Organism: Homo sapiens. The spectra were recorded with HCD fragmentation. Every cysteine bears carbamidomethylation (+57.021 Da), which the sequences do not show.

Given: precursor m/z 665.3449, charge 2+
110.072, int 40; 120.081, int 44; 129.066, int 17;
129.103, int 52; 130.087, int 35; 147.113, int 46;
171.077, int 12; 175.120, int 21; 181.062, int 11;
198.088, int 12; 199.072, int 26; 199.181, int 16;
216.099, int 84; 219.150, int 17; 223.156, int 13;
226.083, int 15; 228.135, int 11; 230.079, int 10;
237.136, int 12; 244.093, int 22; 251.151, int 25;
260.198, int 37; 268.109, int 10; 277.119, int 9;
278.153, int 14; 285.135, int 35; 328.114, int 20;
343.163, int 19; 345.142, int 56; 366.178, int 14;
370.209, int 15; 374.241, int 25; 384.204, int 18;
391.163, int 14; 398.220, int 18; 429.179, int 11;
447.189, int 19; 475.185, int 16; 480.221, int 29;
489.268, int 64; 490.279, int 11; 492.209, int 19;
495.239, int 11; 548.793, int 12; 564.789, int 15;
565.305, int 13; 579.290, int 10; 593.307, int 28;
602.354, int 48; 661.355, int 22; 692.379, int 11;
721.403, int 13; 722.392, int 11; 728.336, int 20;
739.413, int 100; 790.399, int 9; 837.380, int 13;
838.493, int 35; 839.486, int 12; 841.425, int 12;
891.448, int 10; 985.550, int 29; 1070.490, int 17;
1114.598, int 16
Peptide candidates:
1. TNEFVHIN[Deamidated]NLK	likely, 70%
2. TNEFVHINN[Deamidated]LK	long shot, 30%
From protein: Serine/threonine-protein phosphatase 6 catalytic subunit (PPP6C, O00743) | Position in protein: 221-231
Annotated peaks, assuming the first: 147.113: y1+, 260.198: y2+, 374.241: y3+, 489.268: y4+, 602.354: y5+, 739.413: y6+, 370.209: y6++, 985.550: y8+, 1114.598: y9+, 216.099: b2+, 345.142: b3+, 492.209: b4+, 728.336: b6+, 841.425: b7+, 1070.490: b9+, 129.103: y1-H2O+, 130.087: y1-NH3+, 722.392: y6-NH3+, 548.793: y9-H2O++, 198.088: b2-H2O+, 199.072: b2-NH3+, 328.114: b3-NH3+, 475.185: b4-NH3+, 223.156: internal HI-CO, 226.083: internal NE-H2O, 228.135: internal NL, 230.079: internal N[Deamidated]N, 237.136: internal VH, 244.093: internal NE, 251.151: internal HI, 277.119: internal EF, 343.163: internal IN[Deamidated]N, 366.178: internal HIN[Deamidated], 384.204: internal FVH, 391.163: internal NEF, 480.221: internal HIN[Deamidated]N, 110.072: immonium H, 120.081: immonium F